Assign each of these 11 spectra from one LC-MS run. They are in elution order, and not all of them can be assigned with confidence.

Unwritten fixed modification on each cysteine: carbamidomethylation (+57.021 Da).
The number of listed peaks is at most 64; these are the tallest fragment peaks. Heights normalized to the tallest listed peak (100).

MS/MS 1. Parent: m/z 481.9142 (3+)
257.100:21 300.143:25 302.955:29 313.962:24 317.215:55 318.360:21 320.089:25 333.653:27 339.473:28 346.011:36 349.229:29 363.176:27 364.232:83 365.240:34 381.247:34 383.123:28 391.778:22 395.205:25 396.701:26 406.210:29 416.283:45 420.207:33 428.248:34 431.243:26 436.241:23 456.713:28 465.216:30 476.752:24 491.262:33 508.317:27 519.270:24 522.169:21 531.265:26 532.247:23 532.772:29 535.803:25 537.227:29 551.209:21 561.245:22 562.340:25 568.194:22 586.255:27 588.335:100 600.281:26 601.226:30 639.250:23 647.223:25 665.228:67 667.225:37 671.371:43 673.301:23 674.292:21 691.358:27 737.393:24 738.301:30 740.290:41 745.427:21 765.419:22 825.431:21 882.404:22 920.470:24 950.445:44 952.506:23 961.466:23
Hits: {"LLHPTM(+15.99)M(+15.99)GDVLGK": "90%"}
Precursor mass error: -3.7 ppm
Intensity explained: 28%
Peak annotations:
y6	588.335
b3	364.232
int(PTM(+15.99)M(+15.99)GD)	665.228
y3	317.215
y4	416.283
y7-CH4SO	671.371
b6-H2O	691.358
y11-H2O++	600.281
int(M(+15.99)GD)	320.089
b5	562.340
y10-NH3++	532.247
y8	882.404

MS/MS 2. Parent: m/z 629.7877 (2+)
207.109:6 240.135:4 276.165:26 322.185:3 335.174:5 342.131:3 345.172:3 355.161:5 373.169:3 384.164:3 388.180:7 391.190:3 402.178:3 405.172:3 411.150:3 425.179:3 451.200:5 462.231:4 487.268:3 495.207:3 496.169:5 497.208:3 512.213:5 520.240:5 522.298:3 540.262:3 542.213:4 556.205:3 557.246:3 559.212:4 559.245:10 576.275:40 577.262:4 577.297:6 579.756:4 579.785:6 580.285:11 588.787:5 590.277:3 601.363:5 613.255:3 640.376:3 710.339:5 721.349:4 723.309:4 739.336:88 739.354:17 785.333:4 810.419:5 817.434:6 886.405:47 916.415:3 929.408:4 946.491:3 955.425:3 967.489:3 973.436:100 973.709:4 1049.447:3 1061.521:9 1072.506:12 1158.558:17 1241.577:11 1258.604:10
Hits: {"GEVSFYNADTR": "99%"}
Precursor mass error: -1.4 ppm
Intensity explained: 60%
Peak annotations:
y8	973.436
y6	739.336
y7	886.405
y5	576.275
y2	276.165
y9	1072.506
y5-NH3	559.245
b4-H2O	355.161
int(SFYN)	512.213
b5	520.240
y4	462.231
b4	373.169
y8-H2O	955.425
y3	391.190
int(FYN)	425.179

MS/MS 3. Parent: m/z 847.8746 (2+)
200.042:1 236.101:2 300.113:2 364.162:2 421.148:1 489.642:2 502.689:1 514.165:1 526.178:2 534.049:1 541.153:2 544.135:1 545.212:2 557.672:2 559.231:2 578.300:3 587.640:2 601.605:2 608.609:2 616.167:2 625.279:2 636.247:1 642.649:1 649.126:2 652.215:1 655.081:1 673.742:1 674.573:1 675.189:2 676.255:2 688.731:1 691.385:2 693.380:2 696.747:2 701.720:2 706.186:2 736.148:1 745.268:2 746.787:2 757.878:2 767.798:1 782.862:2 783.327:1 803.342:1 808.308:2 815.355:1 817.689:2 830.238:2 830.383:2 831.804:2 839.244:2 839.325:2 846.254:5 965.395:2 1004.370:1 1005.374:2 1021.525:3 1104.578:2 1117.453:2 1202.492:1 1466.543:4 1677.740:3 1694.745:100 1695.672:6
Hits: {"DRNECVDDITICGK": "60%", "something unlisted": "40%"}
Peak annotations:
precursor	1694.745
y5	578.300
b9	1117.453
y3	364.162
y6	691.385
b9++	559.231
b8	1004.370
b8++	502.689

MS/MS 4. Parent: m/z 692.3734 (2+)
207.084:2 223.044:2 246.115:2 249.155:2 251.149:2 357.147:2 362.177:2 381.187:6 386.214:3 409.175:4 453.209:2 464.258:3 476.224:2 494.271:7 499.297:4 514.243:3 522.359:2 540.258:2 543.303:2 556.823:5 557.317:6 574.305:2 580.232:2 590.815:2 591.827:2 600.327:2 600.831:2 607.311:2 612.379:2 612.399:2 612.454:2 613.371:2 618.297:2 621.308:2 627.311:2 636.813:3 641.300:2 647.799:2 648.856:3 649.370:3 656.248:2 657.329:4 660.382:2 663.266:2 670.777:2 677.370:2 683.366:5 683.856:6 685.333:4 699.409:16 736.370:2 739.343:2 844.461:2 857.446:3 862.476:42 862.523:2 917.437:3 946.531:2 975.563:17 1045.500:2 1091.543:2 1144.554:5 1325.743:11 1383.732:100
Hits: {"SPSHLYSIINPR": "99%"}
Precursor mass error: +1.2 ppm
Intensity explained: 66%
Peak annotations:
precursor	1383.732
y7	862.476
y8	975.563
y6	699.409
precursor-NH3++	683.856
a4	381.187
precursor-H2O++	683.366
y9++	556.823
b6	685.333
b4	409.175
y4	499.297
y11++	648.856
y3	386.214
y10++ M+1	600.831
y5	612.379
y10++	600.327
y10-NH3++	591.827
y7-H2O	844.461

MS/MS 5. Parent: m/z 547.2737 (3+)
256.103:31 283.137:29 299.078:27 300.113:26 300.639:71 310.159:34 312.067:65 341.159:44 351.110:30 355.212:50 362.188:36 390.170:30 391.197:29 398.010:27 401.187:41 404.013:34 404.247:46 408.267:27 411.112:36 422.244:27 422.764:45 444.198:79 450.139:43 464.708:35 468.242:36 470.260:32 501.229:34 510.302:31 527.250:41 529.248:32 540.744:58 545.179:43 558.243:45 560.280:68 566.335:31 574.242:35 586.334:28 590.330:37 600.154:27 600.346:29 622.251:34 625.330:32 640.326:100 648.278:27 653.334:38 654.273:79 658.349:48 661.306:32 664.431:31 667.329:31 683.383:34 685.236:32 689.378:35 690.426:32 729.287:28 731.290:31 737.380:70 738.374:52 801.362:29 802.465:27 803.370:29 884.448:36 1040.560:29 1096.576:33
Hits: {"LPQPGQAFPLM(+15.99)HCK": "60%", "something unlisted": "40%"}
Peak annotations:
y5-CH4SO	640.326
y3	444.198
y6-CH4SO	737.380
y6++	401.187
y7-CH4SO	884.448
b12++	667.329
y6	801.362

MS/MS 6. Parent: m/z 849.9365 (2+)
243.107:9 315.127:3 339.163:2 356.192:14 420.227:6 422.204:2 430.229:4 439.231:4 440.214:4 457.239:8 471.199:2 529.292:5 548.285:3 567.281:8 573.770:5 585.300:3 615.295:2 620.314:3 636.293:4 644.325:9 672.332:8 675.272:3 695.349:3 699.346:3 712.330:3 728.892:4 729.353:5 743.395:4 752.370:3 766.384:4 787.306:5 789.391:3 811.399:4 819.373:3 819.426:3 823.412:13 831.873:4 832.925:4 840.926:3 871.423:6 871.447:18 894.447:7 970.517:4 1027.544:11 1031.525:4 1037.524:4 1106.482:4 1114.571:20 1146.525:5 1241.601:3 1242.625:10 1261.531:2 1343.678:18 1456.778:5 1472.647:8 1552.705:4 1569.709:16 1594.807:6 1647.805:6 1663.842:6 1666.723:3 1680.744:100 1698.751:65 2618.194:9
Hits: {"NQITQSGVQVDVDAPK": "99%"}
Precursor mass error: +0.0 ppm
Intensity explained: 36%
Peak annotations:
y11	1114.571
y8	871.447
y13	1343.678
b3	356.192
y10	1027.544
y12	1242.625
y6	644.325
b2	243.107
b4	457.239
b5-H2O	567.281
b6	672.332
y14	1456.778
y5	529.292
b7	729.353
y7	743.395
b4-NH3	440.214
b8-NH3	811.399
b10-H2O	1037.524
b4-H2O	439.231
y14++	728.892
y4	430.229
y9	970.517
b7-NH3	712.330
b5	585.300
precursor-H2O++	840.926
b3-NH3	339.163
Probable co-eluting peptide: EPYYDHAGAFQCLK (2+, m/z 849.88): y3 420.227, y4 548.285, y5 695.349, y7 823.412, y8 894.447, y13 1569.709

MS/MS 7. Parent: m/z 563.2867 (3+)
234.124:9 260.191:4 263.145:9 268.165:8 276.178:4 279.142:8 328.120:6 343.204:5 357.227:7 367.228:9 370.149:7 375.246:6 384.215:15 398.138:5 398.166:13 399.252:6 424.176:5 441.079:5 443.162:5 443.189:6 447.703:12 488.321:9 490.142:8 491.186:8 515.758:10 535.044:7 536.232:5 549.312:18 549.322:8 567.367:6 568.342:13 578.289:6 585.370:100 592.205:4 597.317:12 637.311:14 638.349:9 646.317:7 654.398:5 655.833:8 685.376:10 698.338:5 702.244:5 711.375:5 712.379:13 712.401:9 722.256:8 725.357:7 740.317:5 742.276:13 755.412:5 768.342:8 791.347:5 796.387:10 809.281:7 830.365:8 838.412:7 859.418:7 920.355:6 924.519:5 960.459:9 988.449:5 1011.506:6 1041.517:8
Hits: {"AILHNYM(+15.99)EDPITVR": "90%"}
Precursor mass error: -1.0 ppm
Intensity explained: 32%
Protein: LOW QUALITY PROTEIN: complement C3 (LOC106586139, A0A1S3PMF1)
Peak annotations:
y5	585.370
b5	549.312
y5-NH3	568.342
b6	712.379
y4	488.321
a8	960.459
b7	859.418
y3-H2O	357.227
y5-H2O	567.367
b8	988.449

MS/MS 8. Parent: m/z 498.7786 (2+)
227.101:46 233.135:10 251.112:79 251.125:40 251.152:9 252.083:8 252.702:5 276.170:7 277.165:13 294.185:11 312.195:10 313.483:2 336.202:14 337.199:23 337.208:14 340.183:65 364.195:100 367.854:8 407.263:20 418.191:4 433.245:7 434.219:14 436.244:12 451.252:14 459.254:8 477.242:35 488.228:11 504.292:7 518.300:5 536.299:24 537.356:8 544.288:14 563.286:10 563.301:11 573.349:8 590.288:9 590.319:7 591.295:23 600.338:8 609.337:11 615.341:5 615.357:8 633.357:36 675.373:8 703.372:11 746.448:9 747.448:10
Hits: {"(+42.01)-AHLPELFK": "99%"}
Precursor mass error: -1.4 ppm
Intensity explained: 58%
Peak annotations:
b3	364.195
b2	251.112
int(LPE)	340.183
int(PE)	227.101
y5	633.357
int(HLPE)	477.242
y4	536.299
y3	407.263
a3	336.202
b6	703.372
y6	746.448
b5	590.288
a6	675.373
y7-H2O++	433.245
y2-H2O	276.170
y5-H2O	615.341
y4-H2O	518.300

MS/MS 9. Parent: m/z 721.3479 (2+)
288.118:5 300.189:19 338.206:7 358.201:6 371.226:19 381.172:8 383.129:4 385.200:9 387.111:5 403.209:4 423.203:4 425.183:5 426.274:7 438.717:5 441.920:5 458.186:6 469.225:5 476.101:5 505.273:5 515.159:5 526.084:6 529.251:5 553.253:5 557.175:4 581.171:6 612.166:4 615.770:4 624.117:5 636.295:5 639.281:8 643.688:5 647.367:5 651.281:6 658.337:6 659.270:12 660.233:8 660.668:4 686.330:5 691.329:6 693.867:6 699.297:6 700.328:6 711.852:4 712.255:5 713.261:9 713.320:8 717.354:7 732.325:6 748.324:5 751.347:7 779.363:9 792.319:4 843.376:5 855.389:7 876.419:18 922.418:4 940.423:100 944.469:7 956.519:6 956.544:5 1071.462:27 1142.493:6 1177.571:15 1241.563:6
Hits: {"TVVAMPWEFSM(+15.99)K": "90%"}
Precursor mass error: +2.2 ppm
Intensity explained: 44%
Protein: Vitellogenin 3, phosvitinless (vtg3, A0A673ZBG1)
Peak annotations:
y7	940.423
y8	1071.462
b4	371.226
b3	300.189
y7-CH4SO	876.419
y10-CH4SO	1177.571
y6-CH4SO	779.363
y5-H2O	639.281
y9	1142.493
y10	1241.563
y6	843.376
y7-H2O	922.418

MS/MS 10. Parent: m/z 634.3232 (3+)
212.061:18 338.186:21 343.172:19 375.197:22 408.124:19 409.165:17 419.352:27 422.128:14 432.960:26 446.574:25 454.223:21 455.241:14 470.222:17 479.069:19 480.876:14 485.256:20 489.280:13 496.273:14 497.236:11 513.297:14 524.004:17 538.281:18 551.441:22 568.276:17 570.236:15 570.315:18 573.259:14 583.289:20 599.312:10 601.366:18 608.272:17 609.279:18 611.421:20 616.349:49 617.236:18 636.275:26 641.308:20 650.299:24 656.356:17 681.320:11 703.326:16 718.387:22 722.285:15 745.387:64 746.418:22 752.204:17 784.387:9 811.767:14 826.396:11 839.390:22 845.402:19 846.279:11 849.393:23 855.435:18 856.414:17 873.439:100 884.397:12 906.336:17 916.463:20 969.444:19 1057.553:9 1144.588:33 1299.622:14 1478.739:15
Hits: {"NEIASEISALQEQLEAR": "90%"}
Precursor mass error: -3.2 ppm
Intensity explained: 28%
Protein: Leucine-rich repeat-containing protein DDB_G0290503 isoform X1 (LOC106569441, A0ABM3CUI0)
Peak annotations:
y7	873.439
y6	745.387
y5	616.349
y10	1144.588
y3	375.197
y8-NH3++	485.256
y7-H2O	855.435
y7-NH3	856.414
b5-H2O	497.236
b8-H2O	826.396
y5-NH3	599.312
y9	1057.553

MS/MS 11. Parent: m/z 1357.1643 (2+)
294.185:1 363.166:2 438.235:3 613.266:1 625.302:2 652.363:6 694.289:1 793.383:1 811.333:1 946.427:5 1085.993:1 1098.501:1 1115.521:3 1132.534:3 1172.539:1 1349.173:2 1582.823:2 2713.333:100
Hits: {"VYAQYSSFSVGPEAEGYLLTLGSFK": "90%"}
Precursor mass error: -6.7 ppm
Intensity explained: 91%
Peak annotations:
precursor	2713.333
y6	652.363
b8	946.427
b10	1132.534
b10-NH3	1115.521
y4	438.235
b5	625.302
b11-NH3	1172.539
y2	294.185

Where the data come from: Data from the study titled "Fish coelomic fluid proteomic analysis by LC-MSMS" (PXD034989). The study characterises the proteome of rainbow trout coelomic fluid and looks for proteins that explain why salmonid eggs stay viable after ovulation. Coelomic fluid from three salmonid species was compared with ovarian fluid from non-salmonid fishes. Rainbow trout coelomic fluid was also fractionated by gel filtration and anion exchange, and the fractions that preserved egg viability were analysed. enzyme=trypsin. Acquisition instrument: timsTOF Pro.